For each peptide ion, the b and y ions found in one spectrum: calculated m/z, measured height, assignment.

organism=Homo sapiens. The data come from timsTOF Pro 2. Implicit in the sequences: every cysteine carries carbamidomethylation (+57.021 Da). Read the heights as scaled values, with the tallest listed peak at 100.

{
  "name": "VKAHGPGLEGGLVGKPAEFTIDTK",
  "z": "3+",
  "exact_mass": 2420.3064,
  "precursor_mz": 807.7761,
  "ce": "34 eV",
  "ions": [[436.267, 7, "b4"], [476.271, 8, "y4"], [493.288, 31, "b5"], [511.264, 48, "y9++"], [558.812, 46, "b12++"], [575.311, 41, "y10++"], [577.319, 23, "y5"], [603.822, 15, "y11++"], [608.346, 9, "b13++"], [636.857, 100, "b14++"], [647.362, 15, "b7"], [653.356, 16, "y12++"], [700.904, 72, "b15++"], [724.388, 16, "y6"], [760.446, 18, "b8"], [853.430, 25, "y7"], [889.489, 52, "b9"], [923.005, 14, "b19++"], [965.020, 26, "y19++"], [993.531, 60, "y20++"], [1003.532, 22, "b11"], [1021.520, 38, "y9"], [1030.070, 38, "b21++"], [1062.060, 7, "y21++"], [1087.584, 37, "b22++"], [1097.579, 36, "y22++"], [1116.616, 30, "b12"], [1138.108, 34, "b23++"], [1206.636, 40, "y11"], [1215.684, 23, "b13"], [1305.705, 16, "y12"], [1400.801, 8, "b15"]]
}

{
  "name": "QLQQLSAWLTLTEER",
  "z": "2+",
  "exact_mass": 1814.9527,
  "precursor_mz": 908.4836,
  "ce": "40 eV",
  "ions": [[242.150, 42, "b2"], [304.162, 36, "y2"], [370.208, 50, "b3"], [433.204, 75, "y3"], [498.267, 47, "b4"], [534.252, 100, "y4"], [611.351, 32, "b5"], [647.336, 32, "y5"], [698.383, 52, "b6"], [748.384, 30, "y6"], [769.420, 17, "b7"], [861.468, 50, "y7"], [955.500, 35, "b8"], [1047.547, 76, "y8"], [1068.584, 9, "b9"], [1118.584, 17, "y9"], [1169.631, 17, "b10"], [1205.616, 40, "y10"], [1318.700, 18, "y11"], [1383.763, 9, "b12"], [1446.759, 9, "y12"], [1574.817, 9, "y13"]]
}

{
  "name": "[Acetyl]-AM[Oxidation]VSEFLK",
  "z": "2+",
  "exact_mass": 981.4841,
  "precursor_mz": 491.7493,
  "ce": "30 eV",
  "ions": [[260.197, 54, "y2"], [261.090, 72, "b2"], [360.159, 31, "b3"], [407.265, 90, "y3"], [536.308, 15, "y4"], [623.340, 100, "y5"], [722.408, 18, "y6"], [869.444, 15, "y7"]]
}

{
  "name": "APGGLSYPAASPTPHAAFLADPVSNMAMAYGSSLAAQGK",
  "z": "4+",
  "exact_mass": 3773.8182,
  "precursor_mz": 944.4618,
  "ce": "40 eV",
  "ions": [[332.193, 76, "y3"], [403.230, 57, "y4"], [474.267, 56, "y5"], [483.256, 71, "b6"], [526.772, 12, "y11++"], [587.351, 99, "y6"], [627.811, 89, "y13++"], [646.320, 67, "b7"], [674.383, 68, "y7"], [702.849, 48, "b15++"], [761.415, 27, "y8"], [773.886, 72, "b17++"], [818.437, 13, "y9"], [939.481, 100, "b20++"], [972.479, 40, "b11"], [981.500, 12, "y10"], [996.994, 50, "b21++"], [1052.537, 40, "y11"], [1138.571, 26, "b24++"], [1183.578, 15, "y12"], [1195.592, 30, "b25++"], [1254.615, 37, "y13"], [1296.631, 26, "b27++"], [1397.670, 29, "b29++"], [1479.202, 34, "b30++"], [1499.698, 13, "y15"], [1586.730, 74, "y16"]]
}

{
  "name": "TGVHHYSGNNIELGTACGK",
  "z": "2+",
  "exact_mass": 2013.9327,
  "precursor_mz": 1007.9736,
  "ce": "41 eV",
  "ions": [[364.165, 100, "y3"], [395.204, 36, "b4"], [435.202, 55, "y4"], [532.263, 37, "b5"], [536.250, 13, "y5"], [593.271, 65, "y6"], [695.326, 60, "b6"], [706.355, 31, "y7"], [782.358, 33, "b7"], [835.398, 29, "y8"], [839.379, 45, "b8"], [1180.549, 28, "b11"], [1233.589, 27, "y12"], [1309.592, 14, "b12"], [1320.621, 72, "y13"], [1422.676, 44, "b13"], [1479.698, 95, "b14"], [1483.685, 38, "y14"], [1580.745, 18, "b15"], [1620.744, 14, "y15"]]
}

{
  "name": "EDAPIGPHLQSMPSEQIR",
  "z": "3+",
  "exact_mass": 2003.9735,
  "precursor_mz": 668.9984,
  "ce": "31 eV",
  "ions": [[245.077, 38, "b2"], [316.114, 18, "b3"], [365.198, 56, "y6++"], [413.167, 7, "b4"], [416.262, 51, "y3"], [526.251, 8, "b5"], [545.304, 24, "y4"], [573.283, 30, "b11++"], [632.336, 31, "y5"], [663.335, 21, "y11++"], [711.862, 36, "y12++"], [729.389, 78, "y6"], [740.372, 46, "y13++"], [796.914, 55, "y14++"], [845.441, 100, "y15++"], [860.429, 8, "y7"], [880.959, 33, "y16++"], [930.468, 18, "b9"], [938.473, 15, "y17++"], [947.461, 13, "y8"], [1075.520, 43, "y9"], [1145.559, 16, "b11"], [1188.604, 23, "y10"], [1276.599, 6, "b12"], [1325.663, 7, "y11"], [1422.716, 17, "y12"]]
}

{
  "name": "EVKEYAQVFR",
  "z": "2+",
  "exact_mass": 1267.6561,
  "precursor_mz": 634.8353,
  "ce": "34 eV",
  "ions": [[322.187, 100, "y2"], [549.314, 24, "y4"], [620.352, 96, "y5"], [783.415, 82, "y6"], [912.457, 20, "y7"]]
}

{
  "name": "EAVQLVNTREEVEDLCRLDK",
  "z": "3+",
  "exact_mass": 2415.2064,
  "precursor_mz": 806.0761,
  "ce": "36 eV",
  "ions": [[262.140, 25, "y2"], [300.155, 36, "b3"], [375.224, 35, "y3"], [402.723, 69, "y6++"], [428.214, 39, "b4"], [460.237, 30, "y7++"], [506.283, 96, "b9++"], [524.758, 35, "y8++"], [541.298, 33, "b5"], [574.292, 10, "y9++"], [635.325, 28, "b11++"], [640.366, 45, "b6"], [691.356, 25, "y5"], [804.440, 13, "y6"], [806.894, 13, "b14++"], [831.909, 19, "y13++"], [888.931, 24, "y14++"], [938.465, 35, "y15++"], [995.007, 65, "y16++"], [1011.558, 25, "b9"], [1048.509, 9, "y8"], [1059.036, 100, "y17++"], [1108.571, 45, "y18++"], [1135.558, 48, "b19++"], [1269.643, 19, "b11"], [1276.620, 10, "y10"]]
}

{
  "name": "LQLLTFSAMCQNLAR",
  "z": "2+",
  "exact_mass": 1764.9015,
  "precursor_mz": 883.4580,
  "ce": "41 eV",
  "ions": [[242.150, 54, "b2"], [355.234, 81, "b3"], [359.240, 36, "y3"], [468.318, 47, "b4"], [473.283, 85, "y4"], [569.366, 12, "b5"], [601.342, 29, "y5"], [716.434, 74, "b6"], [761.372, 61, "y6"], [803.466, 11, "b7"], [892.413, 42, "y7"], [963.450, 48, "y8"], [1050.482, 74, "y9"], [1197.550, 100, "y10"], [1298.598, 62, "y11"], [1411.682, 46, "y12"], [1524.766, 10, "y13"]]
}

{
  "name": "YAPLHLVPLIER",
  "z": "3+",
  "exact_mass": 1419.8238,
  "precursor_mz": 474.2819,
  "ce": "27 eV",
  "ions": [[314.195, 33, "y5++"], [348.197, 65, "b6++"], [417.246, 12, "y3"], [445.245, 75, "b4"], [488.801, 12, "y8++"], [530.330, 34, "y4"], [545.343, 92, "y9++"], [582.303, 23, "b5"], [593.869, 55, "y10++"], [627.382, 100, "y5"], [629.388, 45, "y11++"], [695.388, 39, "b6"], [726.451, 58, "y6"], [839.535, 90, "y7"], [976.594, 62, "y8"], [1089.678, 10, "y9"]]
}

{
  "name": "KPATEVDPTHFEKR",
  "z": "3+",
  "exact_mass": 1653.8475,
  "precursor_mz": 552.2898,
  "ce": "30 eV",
  "ions": [[358.696, 68, "y5++"], [371.193, 15, "b7++"], [398.240, 64, "b4"], [457.746, 81, "y7++"], [470.243, 57, "b9++"], [515.259, 59, "y8++"], [564.793, 69, "y9++"], [579.325, 100, "y4"], [679.839, 39, "y11++"], [715.357, 86, "y12++"], [716.384, 15, "y5"], [741.378, 49, "b7"], [817.432, 35, "y6"], [914.484, 19, "y7"], [1029.511, 61, "y8"]]
}

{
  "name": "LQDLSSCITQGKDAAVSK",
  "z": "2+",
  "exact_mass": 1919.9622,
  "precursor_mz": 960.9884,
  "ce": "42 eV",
  "ions": [[333.213, 100, "y3"], [357.177, 57, "b3"], [404.250, 20, "y4"], [470.261, 32, "b4"], [475.287, 63, "y5"], [557.293, 26, "b5"], [590.314, 9, "y6"], [775.431, 20, "y8"], [903.489, 35, "y9"], [917.440, 44, "b8"], [1018.487, 21, "b9"], [1203.567, 9, "b11"], [1277.652, 9, "y12"], [1364.684, 32, "y13"], [1451.716, 10, "y14"], [1679.827, 46, "y16"]]
}